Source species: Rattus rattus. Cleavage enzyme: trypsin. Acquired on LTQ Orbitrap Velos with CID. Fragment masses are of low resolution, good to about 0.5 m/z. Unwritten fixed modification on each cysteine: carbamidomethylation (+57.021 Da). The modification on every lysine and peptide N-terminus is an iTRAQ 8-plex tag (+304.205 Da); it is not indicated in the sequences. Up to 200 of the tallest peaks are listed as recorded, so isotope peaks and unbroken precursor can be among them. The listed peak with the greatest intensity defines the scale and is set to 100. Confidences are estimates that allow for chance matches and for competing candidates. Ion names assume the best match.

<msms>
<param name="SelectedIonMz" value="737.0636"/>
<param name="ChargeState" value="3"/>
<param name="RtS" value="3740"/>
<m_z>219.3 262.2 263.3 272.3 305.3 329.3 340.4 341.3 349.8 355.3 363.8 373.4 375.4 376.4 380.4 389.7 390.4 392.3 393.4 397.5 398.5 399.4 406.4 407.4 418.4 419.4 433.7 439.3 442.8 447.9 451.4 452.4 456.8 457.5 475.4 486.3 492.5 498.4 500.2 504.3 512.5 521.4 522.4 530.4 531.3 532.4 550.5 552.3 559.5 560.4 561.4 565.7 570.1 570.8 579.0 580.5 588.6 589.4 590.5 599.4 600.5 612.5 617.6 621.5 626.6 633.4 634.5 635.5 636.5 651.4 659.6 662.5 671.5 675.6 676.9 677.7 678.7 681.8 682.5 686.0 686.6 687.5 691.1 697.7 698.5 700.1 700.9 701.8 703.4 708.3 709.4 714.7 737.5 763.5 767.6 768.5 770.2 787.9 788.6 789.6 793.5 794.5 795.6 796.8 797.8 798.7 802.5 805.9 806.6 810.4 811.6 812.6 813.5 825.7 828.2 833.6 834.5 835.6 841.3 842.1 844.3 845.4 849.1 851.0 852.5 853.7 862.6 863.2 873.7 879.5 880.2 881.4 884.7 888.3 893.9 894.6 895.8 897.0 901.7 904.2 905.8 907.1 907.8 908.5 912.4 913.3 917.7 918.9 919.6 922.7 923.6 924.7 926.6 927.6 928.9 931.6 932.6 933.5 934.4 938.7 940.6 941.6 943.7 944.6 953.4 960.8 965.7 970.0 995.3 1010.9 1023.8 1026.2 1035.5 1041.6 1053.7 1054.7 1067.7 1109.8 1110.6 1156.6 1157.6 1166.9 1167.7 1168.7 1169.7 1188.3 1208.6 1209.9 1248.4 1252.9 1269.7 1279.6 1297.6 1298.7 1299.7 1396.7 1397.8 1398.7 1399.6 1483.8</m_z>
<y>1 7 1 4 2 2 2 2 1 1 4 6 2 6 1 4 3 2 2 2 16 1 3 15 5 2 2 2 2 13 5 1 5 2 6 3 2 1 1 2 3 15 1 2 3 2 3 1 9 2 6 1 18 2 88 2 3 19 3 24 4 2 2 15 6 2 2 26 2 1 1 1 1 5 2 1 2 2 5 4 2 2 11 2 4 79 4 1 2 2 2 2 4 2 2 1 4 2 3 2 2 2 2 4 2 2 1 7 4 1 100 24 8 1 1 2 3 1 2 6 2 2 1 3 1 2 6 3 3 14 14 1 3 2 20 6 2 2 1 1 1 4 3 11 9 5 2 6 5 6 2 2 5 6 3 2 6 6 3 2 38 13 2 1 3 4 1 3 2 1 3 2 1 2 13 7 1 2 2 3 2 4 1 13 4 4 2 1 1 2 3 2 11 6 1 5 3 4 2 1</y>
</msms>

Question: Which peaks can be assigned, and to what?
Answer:
y2	272.3
y3	373.4
y4	486.3
y5	599.4
y7	811.6
y8	940.6
y9	1053.7
y10	1168.7
y11	1297.6
y12	1396.7
b1	376.4
b2	475.4
b3	589.4
b5(2+)	407.4
b6	912.4
b7	1041.6
b7(2+)	521.4
b8	1156.6
b8(2+)	579.0
b9	1269.7
b9(2+)	635.5
b10	1398.7
b10(2+)	700.1
b13(2+)	862.6
y7-18	793.5
y16-18(2+)	908.5
b6-18	894.6
b6-18(2+)	447.9
b8-18(2+)	570.1
b10-18(2+)	691.1
a3	561.4
b3 13C	590.5
y5 13C	600.5
y7-18 13C	794.5
y7 13C	812.6
b6 13C	913.3
y8 13C	941.6
y9 13C	1054.7
b8 13C	1157.6
y10 13C	1169.7
y11 13C	1298.7
y12 13C	1397.8
b10 13C	1399.6

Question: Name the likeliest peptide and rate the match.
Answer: AVNHSVEDIEPDLLTPR (almost certain, 99%)

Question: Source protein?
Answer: Zinc finger CCCH type containing 7 A (Zc3h7a, D3ZP12, Rattus norvegicus), residues 196 to 212.

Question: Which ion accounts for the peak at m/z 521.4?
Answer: The peak at m/z 521.4 belongs to b7(2+), i.e. the first 7 residues (AVNHSVE), charge 2+.

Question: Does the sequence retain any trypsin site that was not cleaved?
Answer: No site was missed.

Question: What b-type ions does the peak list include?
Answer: b1, b2, b3, b5, b6, b7, b8, b9, b10 and b13.